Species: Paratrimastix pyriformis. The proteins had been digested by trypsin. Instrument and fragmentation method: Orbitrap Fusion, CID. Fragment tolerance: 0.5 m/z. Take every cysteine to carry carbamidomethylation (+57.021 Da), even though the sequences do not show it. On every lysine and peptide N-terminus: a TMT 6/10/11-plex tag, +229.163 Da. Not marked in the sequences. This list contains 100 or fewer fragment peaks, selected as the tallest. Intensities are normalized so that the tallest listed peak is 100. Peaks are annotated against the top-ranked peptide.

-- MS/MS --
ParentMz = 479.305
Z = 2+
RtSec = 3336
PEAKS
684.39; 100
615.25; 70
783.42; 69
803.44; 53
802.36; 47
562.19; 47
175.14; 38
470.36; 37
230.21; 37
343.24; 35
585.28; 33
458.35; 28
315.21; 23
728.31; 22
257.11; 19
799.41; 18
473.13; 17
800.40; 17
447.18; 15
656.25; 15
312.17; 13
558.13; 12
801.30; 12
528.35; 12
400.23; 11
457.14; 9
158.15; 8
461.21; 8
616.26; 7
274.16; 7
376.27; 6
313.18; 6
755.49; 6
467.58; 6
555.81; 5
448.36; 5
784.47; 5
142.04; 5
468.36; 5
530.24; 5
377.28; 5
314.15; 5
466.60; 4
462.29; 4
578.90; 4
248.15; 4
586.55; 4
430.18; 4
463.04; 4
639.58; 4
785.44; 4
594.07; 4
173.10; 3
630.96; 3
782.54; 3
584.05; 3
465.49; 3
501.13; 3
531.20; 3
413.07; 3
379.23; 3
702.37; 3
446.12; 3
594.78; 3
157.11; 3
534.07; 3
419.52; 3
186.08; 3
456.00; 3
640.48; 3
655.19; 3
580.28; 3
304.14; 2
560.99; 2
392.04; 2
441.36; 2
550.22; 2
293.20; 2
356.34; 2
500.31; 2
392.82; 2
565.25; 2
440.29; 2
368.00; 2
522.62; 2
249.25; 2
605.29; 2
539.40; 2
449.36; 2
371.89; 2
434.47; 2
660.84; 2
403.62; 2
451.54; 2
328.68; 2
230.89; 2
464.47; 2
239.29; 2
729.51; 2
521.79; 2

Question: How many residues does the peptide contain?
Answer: The peptide is 8 residues long.

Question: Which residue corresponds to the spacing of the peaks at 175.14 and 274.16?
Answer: The difference is 99.02, which corresponds to valine (V), residue mass 99.07.

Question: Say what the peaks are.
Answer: 175.14 (y1 +R), 274.16 (y2 +V), 430.18 (y4 +GV), 615.25 (y7 +GGA), 343.24 (b1 +I), 400.23 (b2 +G), 457.14 (b3 +G), 528.35 (b4 +A), 585.28 (b5 +G), 684.39 (b6 +V), 783.42 (b7 +V), 157.11 (y1-H2O), 158.15 (y1-NH3), 257.11 (y2-NH3), 315.21 (a1), 470.36 (precursor-H2O++), 616.26 (y7 iso1), 784.47 (b7 iso1)

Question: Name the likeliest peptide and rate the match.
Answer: IGGAGVVR (confidence 99%)

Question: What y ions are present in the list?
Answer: y1, y2, y4 and y7.

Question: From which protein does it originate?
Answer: 40S ribosomal protein S5-2 (PAPYR_2054, A0ABQ8UT22), residues 117 to 124.